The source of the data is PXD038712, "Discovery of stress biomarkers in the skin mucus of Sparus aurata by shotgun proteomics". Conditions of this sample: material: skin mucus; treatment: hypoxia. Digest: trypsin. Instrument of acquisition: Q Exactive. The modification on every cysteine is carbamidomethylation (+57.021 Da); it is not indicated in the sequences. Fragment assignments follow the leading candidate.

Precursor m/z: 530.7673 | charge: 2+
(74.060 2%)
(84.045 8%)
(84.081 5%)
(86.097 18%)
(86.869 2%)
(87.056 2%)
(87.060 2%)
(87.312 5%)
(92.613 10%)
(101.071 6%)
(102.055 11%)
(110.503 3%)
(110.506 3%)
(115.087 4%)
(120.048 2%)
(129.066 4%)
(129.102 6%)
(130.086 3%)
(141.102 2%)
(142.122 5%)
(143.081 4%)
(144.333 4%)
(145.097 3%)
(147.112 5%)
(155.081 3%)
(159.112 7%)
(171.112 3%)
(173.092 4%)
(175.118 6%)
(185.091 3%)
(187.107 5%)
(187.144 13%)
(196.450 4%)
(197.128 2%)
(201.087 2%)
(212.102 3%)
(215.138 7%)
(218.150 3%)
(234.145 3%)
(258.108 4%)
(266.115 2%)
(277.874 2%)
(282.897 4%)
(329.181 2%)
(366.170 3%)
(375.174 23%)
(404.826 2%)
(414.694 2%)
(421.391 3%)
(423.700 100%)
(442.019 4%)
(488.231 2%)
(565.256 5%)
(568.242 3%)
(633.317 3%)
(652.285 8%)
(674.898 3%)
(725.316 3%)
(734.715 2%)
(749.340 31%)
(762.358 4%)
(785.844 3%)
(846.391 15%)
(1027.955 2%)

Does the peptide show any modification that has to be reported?
No modifications to list.

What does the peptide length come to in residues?
The peptide has 10 residues.

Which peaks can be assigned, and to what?
Imm-T	74.06
Imm-E-H2O	84.05
Imm-L/I	86.10
Imm-E	102.06
y1	175.12
int. PS	185.09
a2	187.14
b2-H2O	197.13
b2	215.14
y7-H2O 2+	366.17
y7 2+	375.17
y8-H2O 2+	414.69
y8 2+	423.70
y5	565.26
y6	652.29
y7	749.34
y8	846.39

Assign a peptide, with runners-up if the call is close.
#1 ITPPSSSSER - almost certain, 99%